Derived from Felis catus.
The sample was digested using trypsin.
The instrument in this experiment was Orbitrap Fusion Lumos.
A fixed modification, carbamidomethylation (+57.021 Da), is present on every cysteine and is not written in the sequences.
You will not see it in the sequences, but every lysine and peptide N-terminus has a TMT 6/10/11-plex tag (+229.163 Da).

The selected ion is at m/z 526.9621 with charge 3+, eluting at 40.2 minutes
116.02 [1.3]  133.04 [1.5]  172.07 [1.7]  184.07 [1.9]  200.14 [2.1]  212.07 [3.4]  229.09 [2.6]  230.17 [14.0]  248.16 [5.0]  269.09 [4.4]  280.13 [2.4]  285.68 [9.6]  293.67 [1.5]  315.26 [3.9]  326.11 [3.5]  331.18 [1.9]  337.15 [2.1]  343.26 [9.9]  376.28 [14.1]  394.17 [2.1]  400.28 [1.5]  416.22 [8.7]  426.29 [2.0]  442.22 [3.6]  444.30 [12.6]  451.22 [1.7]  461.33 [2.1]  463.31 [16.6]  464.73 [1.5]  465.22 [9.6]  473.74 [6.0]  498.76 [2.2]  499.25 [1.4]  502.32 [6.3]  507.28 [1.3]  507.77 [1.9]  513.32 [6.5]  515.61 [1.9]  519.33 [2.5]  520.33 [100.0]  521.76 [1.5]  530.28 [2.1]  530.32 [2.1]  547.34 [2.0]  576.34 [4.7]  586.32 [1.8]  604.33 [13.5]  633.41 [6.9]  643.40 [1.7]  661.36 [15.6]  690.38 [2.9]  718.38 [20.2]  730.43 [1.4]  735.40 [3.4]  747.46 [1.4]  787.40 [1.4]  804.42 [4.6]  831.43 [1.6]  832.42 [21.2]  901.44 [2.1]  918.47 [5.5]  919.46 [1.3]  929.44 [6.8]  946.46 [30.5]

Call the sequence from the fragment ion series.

The uncharged mass of the precursor at m/z 526.9621 (3+) is 1577.864 Da.

y ladder, read from the C-terminal end, beginning with water plus a proton (19.018):
y1 376.28: +357.26 = K(+229.16)
y2 463.31: +87.03 = S
y3 520.33: +57.02 = G
y4 633.41: +113.08 = L/I
y5 747.46: +114.05 = N
Last y ion to MH+: 831.41 = unidentified residues

b series, N-terminal end first, starting from the mass of a proton (1.007):
b1 343.26: +342.25 = L/I with the terminal +229.16
b2 444.30: +101.04 = T
b3 604.33: +160.03 = C(+57.02)
b4 661.36: +57.03 = G
b5 718.38: +57.02 = G
b6 832.42: +114.04 = N
b7 946.46: +114.04 = N

The matching sequence is ITCGGNNIGSK, which has a calculated mass of 1577.860 Da. Telling L from I takes more than these masses.

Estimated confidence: secure, 99%
Ions assigned: 376.28 y1 | 463.31 y2 | 520.33 y3 | 633.41 y4 | 747.46 y5 | 343.26 b1 | 444.30 b2 | 604.33 b3 | 661.36 b4 | 718.38 b5 | 832.42 b6 | 946.46 b7 | 502.32 y3-H2O | 730.43 y5-NH3 | 426.29 b2-H2O | 586.32 b3-H2O | 929.44 b7-NH3 | 315.26 a1 | 576.34 a3 | 690.38 a5 | 804.42 a6 | 918.47 a7 | 172.07 internal GN | 229.09 internal NN | 133.04 imm(C(cam)) | 230.17 intact tag